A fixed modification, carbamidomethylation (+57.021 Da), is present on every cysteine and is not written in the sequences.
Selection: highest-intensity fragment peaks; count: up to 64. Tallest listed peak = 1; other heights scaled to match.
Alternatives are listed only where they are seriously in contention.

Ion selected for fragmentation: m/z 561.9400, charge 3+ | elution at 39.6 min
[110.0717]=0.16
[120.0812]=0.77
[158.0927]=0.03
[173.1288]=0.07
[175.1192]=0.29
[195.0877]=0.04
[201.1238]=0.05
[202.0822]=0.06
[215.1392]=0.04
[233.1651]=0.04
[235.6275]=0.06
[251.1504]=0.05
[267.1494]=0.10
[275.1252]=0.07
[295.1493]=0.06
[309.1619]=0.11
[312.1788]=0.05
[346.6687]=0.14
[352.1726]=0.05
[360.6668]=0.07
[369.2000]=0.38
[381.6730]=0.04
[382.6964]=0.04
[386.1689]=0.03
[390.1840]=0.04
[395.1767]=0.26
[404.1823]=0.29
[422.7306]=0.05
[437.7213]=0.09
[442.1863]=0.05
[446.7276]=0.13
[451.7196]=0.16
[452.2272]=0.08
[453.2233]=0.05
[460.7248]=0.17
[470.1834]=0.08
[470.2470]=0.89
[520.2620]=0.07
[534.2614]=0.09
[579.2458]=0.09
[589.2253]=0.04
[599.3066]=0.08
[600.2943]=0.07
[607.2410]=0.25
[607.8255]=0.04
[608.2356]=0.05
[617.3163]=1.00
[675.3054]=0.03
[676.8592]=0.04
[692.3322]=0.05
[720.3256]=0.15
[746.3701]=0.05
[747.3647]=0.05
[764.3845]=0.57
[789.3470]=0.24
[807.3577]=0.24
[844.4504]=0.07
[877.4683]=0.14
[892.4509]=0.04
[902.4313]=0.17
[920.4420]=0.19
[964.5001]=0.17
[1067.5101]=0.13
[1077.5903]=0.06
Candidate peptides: {"GGSMHHLSLFFTGHR": "probable"}
Modifications: none; Formula: C75H110N24O19S; Precursor mass error: -7.0 ppm; Intensity explained: 89%; Cleavages seen: 11 of 14; Species: Homo sapiens; Order taken from the database: G1-S3, M4-H5
Ions assigned: 110.07 imm(H) | 120.08 imm(F) | 158.09 y_1-NH3 | 173.13 internal LS-CO | 175.12 y_1 | 195.09 internal GH | 201.12 internal LS | 202.08 b_3 | 235.63 y_4(2+) | 251.15 internal HL | 275.13 internal HH | 295.15 y_2-NH3 | 309.16 y_5(2+) | 312.18 y_2 | 352.17 y_3-NH3 | 360.67 b_7(2+) | 369.20 y_3 | 382.70 y_6(2+) | 395.18 b_8-H2O(2+) | 404.18 b_8(2+) | 442.19 a_5 | 451.72 b_9-H2O(2+) | 453.22 y_4-NH3 | 460.72 b_9(2+) | 470.18 b_5 | 470.25 y_4 | 534.26 b_10(2+) | 579.25 a_6 | 589.23 b_6-H2O | 599.31 y_5-H2O | 600.29 y_5-NH3 | 607.24 b_6 | 607.83 y_10(2+) | 617.32 y_5 | 692.33 a_7 | 720.33 b_7 | 746.37 y_6-H2O | 747.36 y_6-NH3 | 764.38 y_6 | 789.35 b_8-H2O | 807.36 b_8 | 877.47 y_7 | 892.45 a_9 | 902.43 b_9-H2O | 920.44 b_9 | 964.50 y_8 | 1067.51 b_10 | 1077.59 y_9

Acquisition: Organism(s): Homo sapiens. Fragmentation type: HCD.